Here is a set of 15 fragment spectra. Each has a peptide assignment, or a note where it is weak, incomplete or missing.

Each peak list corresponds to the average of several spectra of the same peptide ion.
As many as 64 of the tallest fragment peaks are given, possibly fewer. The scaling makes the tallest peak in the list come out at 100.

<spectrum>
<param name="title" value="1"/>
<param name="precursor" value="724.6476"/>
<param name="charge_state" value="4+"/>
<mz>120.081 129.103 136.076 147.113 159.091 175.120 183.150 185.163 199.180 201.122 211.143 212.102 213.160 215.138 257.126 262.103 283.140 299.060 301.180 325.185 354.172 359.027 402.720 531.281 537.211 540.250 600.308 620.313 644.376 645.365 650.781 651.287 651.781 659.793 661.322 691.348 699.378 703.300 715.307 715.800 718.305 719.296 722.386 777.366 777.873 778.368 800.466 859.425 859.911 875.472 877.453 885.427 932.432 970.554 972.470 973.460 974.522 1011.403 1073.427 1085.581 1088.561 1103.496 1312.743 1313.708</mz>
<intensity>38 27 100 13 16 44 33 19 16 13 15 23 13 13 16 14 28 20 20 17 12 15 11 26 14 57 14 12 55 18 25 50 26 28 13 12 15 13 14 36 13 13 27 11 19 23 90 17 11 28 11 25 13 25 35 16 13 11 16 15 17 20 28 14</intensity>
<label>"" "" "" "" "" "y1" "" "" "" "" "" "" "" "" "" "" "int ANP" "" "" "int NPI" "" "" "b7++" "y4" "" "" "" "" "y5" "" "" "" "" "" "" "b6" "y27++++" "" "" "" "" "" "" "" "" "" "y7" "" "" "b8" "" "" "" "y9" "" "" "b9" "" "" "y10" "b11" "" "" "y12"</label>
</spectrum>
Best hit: TPHIQNLAVGGVANPIN[Deamidated]LDGLGVLNLER (tentative, 55%); else TPHIQNLAVGGVAN[Deamidated]PINLDGLGVLNLER (speculative, 35%)
The doubt is over which residue is modified.

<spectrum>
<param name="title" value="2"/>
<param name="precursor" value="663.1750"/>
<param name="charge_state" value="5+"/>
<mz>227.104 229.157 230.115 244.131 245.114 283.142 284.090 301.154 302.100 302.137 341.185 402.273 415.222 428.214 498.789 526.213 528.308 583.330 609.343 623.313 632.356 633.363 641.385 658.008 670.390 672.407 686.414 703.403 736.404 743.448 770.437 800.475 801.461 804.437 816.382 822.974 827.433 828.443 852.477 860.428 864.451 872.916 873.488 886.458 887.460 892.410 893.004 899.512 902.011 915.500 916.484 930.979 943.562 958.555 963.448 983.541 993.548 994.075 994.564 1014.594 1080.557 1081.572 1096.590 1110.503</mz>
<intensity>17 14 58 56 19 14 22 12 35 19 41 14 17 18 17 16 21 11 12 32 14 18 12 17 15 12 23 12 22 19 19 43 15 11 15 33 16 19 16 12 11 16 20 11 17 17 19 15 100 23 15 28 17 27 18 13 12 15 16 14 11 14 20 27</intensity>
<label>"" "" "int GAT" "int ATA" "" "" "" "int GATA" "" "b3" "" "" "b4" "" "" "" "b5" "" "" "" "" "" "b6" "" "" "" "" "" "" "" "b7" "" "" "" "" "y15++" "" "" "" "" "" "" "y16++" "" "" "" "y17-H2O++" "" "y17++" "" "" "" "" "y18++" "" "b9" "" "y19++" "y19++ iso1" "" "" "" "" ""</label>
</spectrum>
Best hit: TAELLLEVNLGATAIGTGLNTPKEYSPLAVKK (good, 90%)

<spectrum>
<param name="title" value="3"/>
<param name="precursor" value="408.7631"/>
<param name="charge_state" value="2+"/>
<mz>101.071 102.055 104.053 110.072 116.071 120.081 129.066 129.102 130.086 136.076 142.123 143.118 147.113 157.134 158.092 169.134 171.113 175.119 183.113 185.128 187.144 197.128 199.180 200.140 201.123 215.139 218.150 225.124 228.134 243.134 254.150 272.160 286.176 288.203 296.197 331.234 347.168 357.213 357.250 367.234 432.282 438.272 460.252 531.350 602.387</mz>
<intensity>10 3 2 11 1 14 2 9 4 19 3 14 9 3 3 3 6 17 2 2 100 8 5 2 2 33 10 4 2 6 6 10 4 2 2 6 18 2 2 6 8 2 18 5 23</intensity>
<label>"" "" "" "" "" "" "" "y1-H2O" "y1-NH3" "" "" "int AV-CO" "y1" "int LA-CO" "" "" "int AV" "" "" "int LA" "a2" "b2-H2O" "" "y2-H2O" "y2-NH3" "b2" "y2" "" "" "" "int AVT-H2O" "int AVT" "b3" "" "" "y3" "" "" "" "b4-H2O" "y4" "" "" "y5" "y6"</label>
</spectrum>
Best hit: TLAVTLAK (firm, 99%)

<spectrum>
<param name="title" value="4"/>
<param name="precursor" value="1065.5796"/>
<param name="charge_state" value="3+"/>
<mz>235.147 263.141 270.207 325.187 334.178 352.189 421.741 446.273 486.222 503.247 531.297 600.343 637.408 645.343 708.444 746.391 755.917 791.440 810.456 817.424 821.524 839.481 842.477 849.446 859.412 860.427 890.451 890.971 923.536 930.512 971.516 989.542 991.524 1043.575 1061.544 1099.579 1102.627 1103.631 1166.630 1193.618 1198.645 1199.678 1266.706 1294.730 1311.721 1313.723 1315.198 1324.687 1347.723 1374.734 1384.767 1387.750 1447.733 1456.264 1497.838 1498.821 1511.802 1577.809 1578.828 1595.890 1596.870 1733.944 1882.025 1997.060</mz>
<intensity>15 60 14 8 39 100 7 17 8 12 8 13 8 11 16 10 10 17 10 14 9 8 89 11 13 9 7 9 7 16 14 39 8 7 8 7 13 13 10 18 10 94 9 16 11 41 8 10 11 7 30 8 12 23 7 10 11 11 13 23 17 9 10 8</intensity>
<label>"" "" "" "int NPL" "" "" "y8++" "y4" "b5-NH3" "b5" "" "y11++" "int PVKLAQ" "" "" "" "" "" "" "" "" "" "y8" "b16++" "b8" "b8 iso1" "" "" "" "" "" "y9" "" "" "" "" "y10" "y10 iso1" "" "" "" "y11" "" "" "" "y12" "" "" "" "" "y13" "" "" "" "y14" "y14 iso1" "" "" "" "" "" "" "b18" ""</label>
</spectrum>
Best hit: SSTNIEQVMPVKLAQALANPLFPALDSALR (good, 90%)

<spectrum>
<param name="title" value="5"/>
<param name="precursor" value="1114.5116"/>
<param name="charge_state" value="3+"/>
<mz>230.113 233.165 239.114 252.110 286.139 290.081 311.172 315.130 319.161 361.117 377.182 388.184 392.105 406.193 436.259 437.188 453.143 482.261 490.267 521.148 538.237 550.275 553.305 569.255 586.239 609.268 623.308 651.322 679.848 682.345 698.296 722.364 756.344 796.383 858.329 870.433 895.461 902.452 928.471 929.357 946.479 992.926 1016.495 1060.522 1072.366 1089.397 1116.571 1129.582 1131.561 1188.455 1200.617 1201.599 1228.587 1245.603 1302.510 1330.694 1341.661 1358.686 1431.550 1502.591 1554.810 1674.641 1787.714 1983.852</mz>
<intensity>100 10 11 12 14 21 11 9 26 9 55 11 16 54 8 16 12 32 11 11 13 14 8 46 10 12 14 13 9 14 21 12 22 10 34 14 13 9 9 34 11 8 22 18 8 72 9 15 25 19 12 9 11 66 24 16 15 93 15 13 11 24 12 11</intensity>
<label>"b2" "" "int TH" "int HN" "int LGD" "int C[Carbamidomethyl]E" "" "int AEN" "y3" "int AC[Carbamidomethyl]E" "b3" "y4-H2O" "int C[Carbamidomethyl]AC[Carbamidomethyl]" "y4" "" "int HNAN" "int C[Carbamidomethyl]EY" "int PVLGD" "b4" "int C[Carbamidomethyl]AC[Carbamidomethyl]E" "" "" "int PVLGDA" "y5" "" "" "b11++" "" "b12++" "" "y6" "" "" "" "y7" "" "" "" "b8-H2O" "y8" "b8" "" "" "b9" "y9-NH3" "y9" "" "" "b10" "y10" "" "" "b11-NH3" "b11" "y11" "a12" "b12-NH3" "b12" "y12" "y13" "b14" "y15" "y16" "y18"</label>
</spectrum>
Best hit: TQFIFATHNANIPVLGDAENVC[Carbamidomethyl]AC[Carbamidomethyl]EYSDGK (firm, 99%)

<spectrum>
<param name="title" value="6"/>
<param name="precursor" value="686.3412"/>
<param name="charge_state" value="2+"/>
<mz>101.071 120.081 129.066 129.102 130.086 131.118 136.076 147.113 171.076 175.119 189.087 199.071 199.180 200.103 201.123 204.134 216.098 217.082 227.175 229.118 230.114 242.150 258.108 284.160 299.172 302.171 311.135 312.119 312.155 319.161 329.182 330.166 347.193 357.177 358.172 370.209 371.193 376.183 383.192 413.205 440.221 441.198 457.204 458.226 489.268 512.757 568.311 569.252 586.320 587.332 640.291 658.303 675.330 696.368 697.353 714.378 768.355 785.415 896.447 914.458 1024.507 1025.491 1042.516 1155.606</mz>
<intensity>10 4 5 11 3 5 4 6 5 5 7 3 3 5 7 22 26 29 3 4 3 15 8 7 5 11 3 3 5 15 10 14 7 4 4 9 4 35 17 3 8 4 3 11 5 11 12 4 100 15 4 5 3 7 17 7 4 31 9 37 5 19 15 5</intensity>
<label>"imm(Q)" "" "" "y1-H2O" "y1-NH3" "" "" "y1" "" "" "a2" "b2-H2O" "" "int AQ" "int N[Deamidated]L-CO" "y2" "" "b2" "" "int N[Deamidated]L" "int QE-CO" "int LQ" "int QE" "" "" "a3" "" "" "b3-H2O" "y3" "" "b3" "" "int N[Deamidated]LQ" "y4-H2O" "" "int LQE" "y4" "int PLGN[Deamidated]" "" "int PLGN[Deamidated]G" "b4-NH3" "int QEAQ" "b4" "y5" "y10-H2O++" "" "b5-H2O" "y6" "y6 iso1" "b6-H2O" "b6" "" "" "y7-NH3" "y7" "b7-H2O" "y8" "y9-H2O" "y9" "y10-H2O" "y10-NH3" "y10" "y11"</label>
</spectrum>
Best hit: TN[Deamidated]LQEAQPLGN[Deamidated]GK (firm, 99%)

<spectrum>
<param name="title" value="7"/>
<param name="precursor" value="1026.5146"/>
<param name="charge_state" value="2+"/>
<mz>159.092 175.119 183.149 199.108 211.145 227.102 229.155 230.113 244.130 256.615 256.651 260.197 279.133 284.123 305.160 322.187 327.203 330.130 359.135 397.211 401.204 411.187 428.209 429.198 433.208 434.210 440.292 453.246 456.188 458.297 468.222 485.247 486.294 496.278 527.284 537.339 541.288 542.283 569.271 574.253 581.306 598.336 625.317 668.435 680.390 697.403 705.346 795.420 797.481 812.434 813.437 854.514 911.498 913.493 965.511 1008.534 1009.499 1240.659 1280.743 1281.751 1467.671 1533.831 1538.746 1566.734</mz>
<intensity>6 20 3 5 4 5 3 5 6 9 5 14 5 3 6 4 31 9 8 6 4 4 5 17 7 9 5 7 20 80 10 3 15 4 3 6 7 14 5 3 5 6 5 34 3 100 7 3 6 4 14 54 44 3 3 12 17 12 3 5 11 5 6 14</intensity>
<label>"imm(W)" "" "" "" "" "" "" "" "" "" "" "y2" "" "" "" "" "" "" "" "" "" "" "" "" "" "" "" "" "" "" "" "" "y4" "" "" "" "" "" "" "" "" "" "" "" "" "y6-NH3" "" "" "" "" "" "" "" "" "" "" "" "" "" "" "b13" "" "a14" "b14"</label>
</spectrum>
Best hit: TRGSLYGGTWQMEVPELK (tentative, 60%); else something else (tentative, 40%)

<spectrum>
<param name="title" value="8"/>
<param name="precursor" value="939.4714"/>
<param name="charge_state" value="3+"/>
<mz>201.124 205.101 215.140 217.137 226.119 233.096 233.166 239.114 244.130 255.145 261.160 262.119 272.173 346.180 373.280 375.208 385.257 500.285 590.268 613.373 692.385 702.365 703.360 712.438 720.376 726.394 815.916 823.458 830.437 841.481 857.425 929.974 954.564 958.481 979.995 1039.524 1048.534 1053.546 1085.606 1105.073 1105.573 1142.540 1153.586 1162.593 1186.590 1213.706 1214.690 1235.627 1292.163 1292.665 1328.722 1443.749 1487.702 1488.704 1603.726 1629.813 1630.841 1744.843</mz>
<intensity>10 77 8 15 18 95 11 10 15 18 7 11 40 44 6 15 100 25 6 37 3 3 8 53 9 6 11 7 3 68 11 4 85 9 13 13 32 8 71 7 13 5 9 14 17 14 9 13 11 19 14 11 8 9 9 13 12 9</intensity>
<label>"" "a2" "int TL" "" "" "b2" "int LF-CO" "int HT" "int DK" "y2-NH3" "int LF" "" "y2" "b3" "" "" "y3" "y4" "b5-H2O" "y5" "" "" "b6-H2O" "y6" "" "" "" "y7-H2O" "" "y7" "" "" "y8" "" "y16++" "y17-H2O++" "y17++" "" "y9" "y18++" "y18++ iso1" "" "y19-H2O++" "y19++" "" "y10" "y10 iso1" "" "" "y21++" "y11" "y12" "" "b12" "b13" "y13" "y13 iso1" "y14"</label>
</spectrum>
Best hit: TMLFN[Deamidated]IHTLDWDDKMLEVLDIPR (firm, 99%)

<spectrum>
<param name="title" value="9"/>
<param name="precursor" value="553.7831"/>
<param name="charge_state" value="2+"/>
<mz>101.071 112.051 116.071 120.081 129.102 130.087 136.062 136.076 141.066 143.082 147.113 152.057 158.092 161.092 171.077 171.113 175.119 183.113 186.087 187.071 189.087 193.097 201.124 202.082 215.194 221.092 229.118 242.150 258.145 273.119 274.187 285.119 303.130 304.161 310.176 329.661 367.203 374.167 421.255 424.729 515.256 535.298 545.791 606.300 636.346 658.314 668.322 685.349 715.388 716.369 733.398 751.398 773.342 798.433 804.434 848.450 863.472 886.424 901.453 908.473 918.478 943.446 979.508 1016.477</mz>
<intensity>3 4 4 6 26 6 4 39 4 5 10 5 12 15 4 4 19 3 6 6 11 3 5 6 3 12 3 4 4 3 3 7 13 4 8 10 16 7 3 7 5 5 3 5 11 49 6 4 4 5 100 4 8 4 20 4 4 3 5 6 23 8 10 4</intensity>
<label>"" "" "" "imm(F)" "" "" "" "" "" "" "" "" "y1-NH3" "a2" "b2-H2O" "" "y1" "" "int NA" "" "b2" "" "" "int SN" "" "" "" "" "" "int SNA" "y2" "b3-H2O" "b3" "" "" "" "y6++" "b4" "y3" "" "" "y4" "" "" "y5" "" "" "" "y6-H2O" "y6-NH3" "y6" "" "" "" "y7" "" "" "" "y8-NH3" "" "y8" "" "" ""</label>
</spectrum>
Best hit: TSNAPTNFVR (firm, 99%)

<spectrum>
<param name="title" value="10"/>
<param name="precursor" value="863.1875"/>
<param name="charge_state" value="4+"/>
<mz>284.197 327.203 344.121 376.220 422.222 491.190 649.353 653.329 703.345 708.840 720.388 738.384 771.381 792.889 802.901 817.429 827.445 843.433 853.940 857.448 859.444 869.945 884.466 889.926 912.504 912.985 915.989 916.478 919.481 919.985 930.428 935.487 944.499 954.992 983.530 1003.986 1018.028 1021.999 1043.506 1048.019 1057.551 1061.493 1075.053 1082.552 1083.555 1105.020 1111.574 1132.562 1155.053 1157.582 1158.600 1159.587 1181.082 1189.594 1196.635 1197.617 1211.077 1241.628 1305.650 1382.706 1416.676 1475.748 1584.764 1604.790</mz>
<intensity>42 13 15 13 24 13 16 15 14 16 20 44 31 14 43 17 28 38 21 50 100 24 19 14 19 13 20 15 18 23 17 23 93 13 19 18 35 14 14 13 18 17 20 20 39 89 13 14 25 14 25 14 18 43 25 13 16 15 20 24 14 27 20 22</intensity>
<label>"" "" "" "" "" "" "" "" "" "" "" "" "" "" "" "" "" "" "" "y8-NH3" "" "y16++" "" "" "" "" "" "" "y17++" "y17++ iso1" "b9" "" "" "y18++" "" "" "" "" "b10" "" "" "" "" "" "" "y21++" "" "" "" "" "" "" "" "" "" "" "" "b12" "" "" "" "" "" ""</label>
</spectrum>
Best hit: SVANSQDIDLVVDANAVAYNSSDVKDITADVLK (speculative, 30%); else SVANSQDIDLVVNAN[Deamidated]AVAYNSSDVKDITADVLK (speculative, 25%); else something else (tentative, 45%)

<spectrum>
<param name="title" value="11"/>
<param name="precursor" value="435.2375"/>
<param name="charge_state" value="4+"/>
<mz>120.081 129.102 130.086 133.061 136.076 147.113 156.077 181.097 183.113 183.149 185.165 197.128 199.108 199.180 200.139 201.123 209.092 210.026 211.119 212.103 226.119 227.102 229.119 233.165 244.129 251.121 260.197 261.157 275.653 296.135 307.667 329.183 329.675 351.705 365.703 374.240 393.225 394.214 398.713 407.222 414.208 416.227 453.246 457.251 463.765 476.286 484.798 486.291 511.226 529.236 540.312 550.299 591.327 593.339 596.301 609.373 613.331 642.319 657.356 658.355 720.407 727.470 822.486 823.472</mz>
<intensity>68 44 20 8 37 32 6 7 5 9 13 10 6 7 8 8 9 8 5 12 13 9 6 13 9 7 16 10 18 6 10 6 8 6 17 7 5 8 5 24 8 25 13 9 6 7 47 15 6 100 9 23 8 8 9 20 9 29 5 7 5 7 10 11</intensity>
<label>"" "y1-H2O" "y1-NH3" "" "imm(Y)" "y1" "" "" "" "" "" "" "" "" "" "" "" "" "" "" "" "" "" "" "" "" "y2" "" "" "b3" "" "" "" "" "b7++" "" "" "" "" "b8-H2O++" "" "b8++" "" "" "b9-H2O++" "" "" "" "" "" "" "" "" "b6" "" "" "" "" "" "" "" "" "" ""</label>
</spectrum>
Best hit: TGHALLHTLYQQN[Deamidated]LK (good, 85%); else something else (speculative, 15%)

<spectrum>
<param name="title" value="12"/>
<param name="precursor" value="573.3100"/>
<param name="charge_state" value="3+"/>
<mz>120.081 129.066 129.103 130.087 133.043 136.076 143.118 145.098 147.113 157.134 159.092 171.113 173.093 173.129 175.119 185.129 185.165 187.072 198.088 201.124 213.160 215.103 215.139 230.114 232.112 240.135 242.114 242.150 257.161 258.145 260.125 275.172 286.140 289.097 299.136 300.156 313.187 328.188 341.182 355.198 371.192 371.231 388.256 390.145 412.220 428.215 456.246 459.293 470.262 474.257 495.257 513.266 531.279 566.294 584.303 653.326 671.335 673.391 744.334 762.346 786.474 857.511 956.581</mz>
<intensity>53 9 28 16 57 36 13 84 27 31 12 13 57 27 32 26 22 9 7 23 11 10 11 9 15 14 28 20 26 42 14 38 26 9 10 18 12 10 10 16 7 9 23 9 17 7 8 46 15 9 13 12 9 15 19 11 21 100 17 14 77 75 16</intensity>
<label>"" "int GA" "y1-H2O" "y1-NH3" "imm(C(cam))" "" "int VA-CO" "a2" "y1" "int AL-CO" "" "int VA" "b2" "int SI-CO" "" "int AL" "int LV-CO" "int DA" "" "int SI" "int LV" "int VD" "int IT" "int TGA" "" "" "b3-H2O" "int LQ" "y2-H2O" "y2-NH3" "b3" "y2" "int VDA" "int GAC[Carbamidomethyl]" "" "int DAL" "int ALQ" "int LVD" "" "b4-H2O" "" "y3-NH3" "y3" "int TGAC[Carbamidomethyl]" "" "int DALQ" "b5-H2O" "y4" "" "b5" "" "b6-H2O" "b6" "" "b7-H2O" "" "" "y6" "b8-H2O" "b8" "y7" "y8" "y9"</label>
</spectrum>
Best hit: TASITGAC[Carbamidomethyl]VALVDALQK (firm, 99%)

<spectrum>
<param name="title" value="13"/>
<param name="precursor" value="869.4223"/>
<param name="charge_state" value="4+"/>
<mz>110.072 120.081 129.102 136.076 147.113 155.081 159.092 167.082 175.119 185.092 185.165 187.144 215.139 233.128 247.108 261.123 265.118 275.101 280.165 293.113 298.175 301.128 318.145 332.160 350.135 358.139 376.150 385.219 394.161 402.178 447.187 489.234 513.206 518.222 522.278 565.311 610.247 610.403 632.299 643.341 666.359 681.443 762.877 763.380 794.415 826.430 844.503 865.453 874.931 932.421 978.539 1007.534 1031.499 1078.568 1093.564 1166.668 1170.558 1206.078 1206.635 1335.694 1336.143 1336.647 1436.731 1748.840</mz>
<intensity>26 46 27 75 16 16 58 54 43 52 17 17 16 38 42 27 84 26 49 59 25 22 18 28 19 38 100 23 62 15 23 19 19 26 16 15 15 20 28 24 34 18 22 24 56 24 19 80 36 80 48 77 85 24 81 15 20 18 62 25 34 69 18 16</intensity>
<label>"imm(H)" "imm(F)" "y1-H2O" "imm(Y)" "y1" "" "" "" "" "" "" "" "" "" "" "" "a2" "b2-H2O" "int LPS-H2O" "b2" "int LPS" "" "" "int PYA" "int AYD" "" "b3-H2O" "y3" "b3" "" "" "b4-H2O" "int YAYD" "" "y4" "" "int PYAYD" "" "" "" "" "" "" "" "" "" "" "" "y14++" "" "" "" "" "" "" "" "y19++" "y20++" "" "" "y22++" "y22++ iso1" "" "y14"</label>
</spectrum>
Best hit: [Acetyl]-SYTLPSLPYAYDALEPHFDKQTMEIHHTK (good, 90%)

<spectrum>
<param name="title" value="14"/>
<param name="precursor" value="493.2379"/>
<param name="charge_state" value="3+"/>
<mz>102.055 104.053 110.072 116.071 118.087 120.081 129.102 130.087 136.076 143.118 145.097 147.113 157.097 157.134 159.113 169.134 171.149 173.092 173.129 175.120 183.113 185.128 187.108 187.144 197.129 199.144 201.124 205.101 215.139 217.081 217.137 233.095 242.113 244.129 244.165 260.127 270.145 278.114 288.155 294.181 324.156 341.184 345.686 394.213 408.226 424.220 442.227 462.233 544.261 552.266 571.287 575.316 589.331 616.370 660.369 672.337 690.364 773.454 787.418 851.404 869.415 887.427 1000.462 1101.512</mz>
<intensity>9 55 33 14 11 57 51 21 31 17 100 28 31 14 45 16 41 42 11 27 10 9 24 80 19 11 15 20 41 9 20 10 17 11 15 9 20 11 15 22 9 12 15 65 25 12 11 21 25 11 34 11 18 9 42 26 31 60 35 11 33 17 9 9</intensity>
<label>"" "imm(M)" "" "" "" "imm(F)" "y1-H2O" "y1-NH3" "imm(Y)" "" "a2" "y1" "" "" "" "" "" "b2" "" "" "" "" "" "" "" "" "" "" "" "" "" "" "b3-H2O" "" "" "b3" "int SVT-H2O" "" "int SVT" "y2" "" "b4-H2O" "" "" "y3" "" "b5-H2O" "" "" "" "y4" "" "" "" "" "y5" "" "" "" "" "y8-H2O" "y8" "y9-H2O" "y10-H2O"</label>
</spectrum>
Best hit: TASVTMGGTTYNFK (firm, 99%)

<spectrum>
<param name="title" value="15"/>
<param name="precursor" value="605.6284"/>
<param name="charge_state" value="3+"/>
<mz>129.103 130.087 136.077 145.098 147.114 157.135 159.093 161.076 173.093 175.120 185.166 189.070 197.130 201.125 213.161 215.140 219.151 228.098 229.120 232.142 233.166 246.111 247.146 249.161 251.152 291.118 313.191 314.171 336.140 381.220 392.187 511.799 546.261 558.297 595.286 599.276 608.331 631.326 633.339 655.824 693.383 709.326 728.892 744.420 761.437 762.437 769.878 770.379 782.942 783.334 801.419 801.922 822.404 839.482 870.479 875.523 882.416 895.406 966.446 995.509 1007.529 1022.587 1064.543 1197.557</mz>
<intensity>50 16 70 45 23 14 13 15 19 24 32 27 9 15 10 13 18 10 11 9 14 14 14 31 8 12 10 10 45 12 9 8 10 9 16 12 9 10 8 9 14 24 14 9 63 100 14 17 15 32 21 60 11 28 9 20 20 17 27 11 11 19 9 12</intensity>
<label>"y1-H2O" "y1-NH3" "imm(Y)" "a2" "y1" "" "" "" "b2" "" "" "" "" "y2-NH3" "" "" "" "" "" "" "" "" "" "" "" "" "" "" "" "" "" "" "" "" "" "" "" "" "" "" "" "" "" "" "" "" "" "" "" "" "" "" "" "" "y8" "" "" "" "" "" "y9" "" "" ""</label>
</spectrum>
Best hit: TADQTQYHFLSGFTAK (good, 90%)

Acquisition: Organism: Escherichia coli. The fragmentation method was HCD.